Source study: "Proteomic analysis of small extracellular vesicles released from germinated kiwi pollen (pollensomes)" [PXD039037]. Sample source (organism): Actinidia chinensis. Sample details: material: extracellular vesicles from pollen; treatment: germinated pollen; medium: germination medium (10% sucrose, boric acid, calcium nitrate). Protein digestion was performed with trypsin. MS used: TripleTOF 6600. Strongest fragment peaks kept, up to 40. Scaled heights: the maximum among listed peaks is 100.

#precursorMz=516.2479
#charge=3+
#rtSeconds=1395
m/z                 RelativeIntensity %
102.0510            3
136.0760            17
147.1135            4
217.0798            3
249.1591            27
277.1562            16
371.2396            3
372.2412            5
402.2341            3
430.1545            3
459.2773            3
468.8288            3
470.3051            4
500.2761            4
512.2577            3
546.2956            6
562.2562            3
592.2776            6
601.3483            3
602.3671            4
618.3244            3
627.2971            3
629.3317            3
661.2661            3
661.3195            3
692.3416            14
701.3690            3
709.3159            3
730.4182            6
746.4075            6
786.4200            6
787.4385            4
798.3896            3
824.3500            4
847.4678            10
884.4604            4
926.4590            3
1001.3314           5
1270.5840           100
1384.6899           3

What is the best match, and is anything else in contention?
YLSGEAQHVDWNK, 99%

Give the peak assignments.
136.0760: imm Y; 147.1135: y_1; 249.1591: a_2; 277.1562: b_2; 562.2562: y_4; 592.2776: y_10²⁺; 661.3195: y_5; 692.3416: y_12²⁺; 798.3896: y_6; 926.4590: y_7; 1270.5840: y_11

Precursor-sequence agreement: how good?
Theoretical m/z 516.2477; mass error +0.4 ppm.

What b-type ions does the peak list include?
b2.